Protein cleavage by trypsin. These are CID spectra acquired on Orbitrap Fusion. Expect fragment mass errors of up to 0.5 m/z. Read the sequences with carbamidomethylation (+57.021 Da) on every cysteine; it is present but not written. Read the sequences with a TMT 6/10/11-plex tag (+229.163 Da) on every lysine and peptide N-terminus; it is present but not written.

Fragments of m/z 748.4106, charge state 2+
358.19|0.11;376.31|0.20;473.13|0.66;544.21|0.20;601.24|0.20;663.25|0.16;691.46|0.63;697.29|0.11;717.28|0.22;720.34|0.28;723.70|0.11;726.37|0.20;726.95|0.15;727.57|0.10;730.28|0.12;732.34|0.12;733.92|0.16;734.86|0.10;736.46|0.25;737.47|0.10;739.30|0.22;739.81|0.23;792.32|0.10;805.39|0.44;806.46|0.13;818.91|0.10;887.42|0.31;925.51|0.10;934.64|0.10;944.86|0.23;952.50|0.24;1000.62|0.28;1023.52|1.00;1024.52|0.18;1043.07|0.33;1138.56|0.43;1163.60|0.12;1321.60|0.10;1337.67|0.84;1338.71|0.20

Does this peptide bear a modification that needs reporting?
None.

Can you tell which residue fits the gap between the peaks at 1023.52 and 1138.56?
The separation is 115.04, consistent with aspartate (D) at residue mass 115.03.

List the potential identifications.
QDAFPVLYTGR
ID confidence: 99%

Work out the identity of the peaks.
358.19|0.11 b1;376.31|0.20 unknown;473.13|0.66 b2;544.21|0.20 b3;601.24|0.20 unknown;663.25|0.16 a4;691.46|0.63 b4;697.29|0.11 unknown;717.28|0.22 unknown;720.34|0.28 unknown;723.70|0.11 unknown;726.37|0.20 unknown;726.95|0.15 unknown;727.57|0.10 unknown;730.28|0.12 unknown;732.34|0.12 unknown;733.92|0.16 unknown;734.86|0.10 unknown;736.46|0.25 unknown;737.47|0.10 unknown;739.30|0.22 precursor-H2O(2+);739.81|0.23 unknown;792.32|0.10 unknown;805.39|0.44 y7;806.46|0.13 y7 M+1;818.91|0.10 unknown;887.42|0.31 b6;925.51|0.10 unknown;934.64|0.10 unknown;944.86|0.23 unknown;952.50|0.24 y8;1000.62|0.28 b7;1023.52|1.00 y9;1024.52|0.18 y9 M+1;1043.07|0.33 unknown;1138.56|0.43 y10;1163.60|0.12 b8;1321.60|0.10 b10;1337.67|0.84 unknown;1338.71|0.20 unknown

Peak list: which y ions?
y7, y8, y9 and y10.

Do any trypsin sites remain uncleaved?
None.